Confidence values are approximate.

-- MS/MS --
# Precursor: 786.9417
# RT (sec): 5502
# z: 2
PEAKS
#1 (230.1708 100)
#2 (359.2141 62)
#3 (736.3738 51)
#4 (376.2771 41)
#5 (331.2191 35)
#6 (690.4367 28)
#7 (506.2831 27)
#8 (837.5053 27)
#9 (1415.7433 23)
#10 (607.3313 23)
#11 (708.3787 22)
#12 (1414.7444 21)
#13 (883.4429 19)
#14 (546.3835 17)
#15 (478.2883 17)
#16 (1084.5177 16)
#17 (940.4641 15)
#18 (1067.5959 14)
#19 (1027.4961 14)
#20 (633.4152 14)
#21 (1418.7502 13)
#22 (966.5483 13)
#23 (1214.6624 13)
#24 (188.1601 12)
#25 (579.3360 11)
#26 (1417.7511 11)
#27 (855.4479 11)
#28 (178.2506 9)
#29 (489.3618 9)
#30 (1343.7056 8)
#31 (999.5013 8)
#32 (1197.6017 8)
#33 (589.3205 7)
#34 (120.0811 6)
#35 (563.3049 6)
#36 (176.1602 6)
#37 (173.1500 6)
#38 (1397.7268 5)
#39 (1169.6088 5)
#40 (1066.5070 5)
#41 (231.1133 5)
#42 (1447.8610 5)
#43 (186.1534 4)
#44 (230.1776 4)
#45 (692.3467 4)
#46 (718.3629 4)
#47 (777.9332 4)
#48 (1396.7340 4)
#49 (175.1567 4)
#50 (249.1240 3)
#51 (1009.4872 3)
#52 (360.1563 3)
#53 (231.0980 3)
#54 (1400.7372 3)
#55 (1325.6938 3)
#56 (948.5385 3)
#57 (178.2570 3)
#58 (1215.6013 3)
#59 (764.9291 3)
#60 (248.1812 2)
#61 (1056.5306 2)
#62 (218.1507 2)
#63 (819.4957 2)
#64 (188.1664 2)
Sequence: [+229.1629]-EFTEFGSGLK[+229.1629] (very high, 99%)
Elemental formula: C67[13C]8H115N13[15N]2O21; Explained intensity: 79%; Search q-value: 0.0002; Source protein: Transcription-repair-coupling factor (mfd, B8FZB7); Protein positions: 982-991; Measured neutral mass: 1571.869 Da; Stretches of unproven order: none
Fragment assignments: 120.08 = Imm-F | 230.17 = tag ion | 231.10 = internal TE | 231.11 = internal FT-H2O | 249.12 = internal FT | 331.22 = a1 | 359.21 = b1 | 376.28 = y1 | 478.29 = a2 | 489.36 = y2 | 506.28 = b2 | 546.38 = y3 | 579.34 = a3 | 589.32 = b3-H2O | 607.33 = b3 | 633.42 = y4 | 690.44 = y5 | 708.38 = a4 | 718.36 = b4-H2O | 736.37 = b4 | 777.93 = precursor-H2O²⁺ | 819.50 = y6-H2O | 837.51 = y6 | 855.45 = a5 | 883.44 = b5 | 940.46 = b6 | 948.54 = y7-H2O | 966.55 = y7 | 999.50 = a7 | 1009.49 = b7-H2O | 1027.50 = b7 | 1066.51 = b8-H2O | 1067.60 = y8 | 1084.52 = b8 | 1169.61 = a9 | 1197.60 = b9 | 1214.66 = y9

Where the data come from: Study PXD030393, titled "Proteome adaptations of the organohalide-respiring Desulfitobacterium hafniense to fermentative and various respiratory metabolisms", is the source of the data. The sample material stems from Desulfitobacterium hafniense DCB-2. Sample conditions: strain: DCB-2; material: cells; extract: OFF-Gel peptide fraction; fraction: 02. Protein cleavage by trypsin. Peptides were fragmented with HCD and the spectra were recorded on Orbitrap Fusion Lumos.